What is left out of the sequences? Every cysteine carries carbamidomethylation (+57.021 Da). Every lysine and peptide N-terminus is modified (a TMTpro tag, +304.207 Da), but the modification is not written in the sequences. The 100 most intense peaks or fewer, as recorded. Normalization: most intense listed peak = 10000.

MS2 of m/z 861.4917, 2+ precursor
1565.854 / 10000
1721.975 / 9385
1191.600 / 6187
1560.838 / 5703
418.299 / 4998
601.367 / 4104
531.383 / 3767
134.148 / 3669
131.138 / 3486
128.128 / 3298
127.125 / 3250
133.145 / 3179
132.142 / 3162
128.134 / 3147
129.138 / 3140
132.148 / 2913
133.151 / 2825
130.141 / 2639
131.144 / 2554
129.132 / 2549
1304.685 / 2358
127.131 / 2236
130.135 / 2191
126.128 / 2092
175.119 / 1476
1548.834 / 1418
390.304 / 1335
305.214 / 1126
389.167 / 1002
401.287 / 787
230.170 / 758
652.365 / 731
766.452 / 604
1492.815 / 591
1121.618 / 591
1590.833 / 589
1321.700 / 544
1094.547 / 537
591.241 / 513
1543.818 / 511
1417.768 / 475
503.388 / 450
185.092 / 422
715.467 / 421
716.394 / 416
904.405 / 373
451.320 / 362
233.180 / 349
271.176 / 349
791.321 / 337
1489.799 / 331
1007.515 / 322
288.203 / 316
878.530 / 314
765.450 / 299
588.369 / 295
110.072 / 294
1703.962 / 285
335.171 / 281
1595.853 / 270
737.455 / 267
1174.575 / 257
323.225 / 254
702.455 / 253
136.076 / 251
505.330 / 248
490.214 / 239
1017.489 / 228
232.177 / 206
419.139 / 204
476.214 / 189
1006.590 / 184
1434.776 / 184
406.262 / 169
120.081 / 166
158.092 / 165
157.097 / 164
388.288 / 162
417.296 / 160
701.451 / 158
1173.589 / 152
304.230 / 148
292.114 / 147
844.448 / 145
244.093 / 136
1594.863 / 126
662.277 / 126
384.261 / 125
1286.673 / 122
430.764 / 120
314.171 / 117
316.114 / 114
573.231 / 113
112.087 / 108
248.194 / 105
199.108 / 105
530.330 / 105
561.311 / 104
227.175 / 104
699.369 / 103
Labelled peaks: y1 +R = 175.119, y2 +I = 288.203, y3 +I = 401.287, y4 +E = 530.330, y5 +A = 601.367, y6 +D = 716.394, y7 +Q = 844.448, y8 +Y = 1007.515, y9 +S = 1094.547, y10 +P = 1191.600, y11 +L = 1304.685, b1 +L = 418.299, b2 +L = 531.383, b4 +PS = 715.467, b5 +Y = 878.530, b6 +Q = 1006.590, b7 +D = 1121.618, b9 +AE = 1321.700, b10 +I = 1434.776, y1-17 = 158.092, y2-17 = 271.176, y3-17 = 384.261, y6-17 = 699.369, y10-18 = 1173.589, y10-17 = 1174.575, y11-18 = 1286.673, a1 = 390.304, a2 = 503.388, p = 1721.975, internal PS-28 = 157.097, internal PS = 185.092, internal II = 227.175, internal QD = 244.093, internal AEI = 314.171, internal DAE = 316.114, internal PSYQ = 476.214, internal PSYQD = 591.241, internal PSYQDA = 662.277, immonium R-17 = 112.087, immonium Y = 136.076, whole tag = 305.214, reporter = 126.128, reporter = 127.125, reporter = 127.131, reporter = 128.128, reporter = 128.134, reporter = 129.132, reporter = 129.138, reporter = 130.135, reporter = 130.141, reporter = 131.138, reporter = 131.144, reporter = 132.142, reporter = 132.148, reporter = 133.145, reporter = 133.151, reporter = 134.148
Top hit: LLPSYQDAEIIR, high, 99%
Mods: only the fixed ones; Chemical formula: C72[13C]7H129N17[15N]2O23; Calculated monoisotopic mass: 1720.9684 Da; Share of listed intensity explained: 75%; Bonds covered: 11 of 11; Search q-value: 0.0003; Organism: Python bivittatus; Precursor neutral mass: 1720.969 Da; Order not shown by the fragments: none

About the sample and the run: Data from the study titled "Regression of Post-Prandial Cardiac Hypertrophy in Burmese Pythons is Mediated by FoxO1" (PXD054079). Sample species: Python bivittatus. Sample conditions: material: heart ventricle tissue; mixed: pooled feeding timepoints (TMT multiplex). Protease used: trypsin. These spectra were measured on Q Exactive HF-X. Charge deconvolution was applied to those fragments whose charge was readable.